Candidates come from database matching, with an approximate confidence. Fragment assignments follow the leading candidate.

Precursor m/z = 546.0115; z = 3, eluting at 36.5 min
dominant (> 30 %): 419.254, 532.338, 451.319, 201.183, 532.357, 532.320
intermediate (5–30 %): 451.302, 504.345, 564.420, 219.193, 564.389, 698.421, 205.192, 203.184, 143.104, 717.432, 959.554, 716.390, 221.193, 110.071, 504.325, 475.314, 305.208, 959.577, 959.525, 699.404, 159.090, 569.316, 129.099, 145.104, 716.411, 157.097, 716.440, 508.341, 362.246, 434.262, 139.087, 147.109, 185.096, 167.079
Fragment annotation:
m/z 419.254: b1
m/z 532.338: b2
m/z 451.319: y1
m/z 504.345: a2
m/z 698.421: b4-18
m/z 959.554: b7
m/z 504.325: y7^2+
m/z 699.404: b4-17
m/z 716.411: b4
Interpretation: [iTRAQ8plex]-NLPSVSGLLK[iTRAQ8plex]
Reliability: 99%
Elemental formula: C60[13C]14H130N18[15N]2O20
Precursor mass error: -3.3 ppm
Explained intensity: 39%
Bond coverage: 6 of 9
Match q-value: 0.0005
Protein: Amine oxidase (MAOA, A0ABI7VU70)
Taxon: Felis catus
Observed mass: 1635.013 Da
Stretches of unproven order: V5-G7

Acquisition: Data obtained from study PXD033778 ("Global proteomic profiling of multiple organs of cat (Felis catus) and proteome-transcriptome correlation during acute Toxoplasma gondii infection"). The analysed material came from Felis catus. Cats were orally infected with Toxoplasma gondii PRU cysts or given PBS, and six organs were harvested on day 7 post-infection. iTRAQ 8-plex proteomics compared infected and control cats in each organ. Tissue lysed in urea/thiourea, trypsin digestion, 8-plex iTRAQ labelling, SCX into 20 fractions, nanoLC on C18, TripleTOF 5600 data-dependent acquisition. Sample conditions: time: 7 days post-infection. The proteins were cleaved with trypsin. Acquisition instrument: TripleTOF 5600.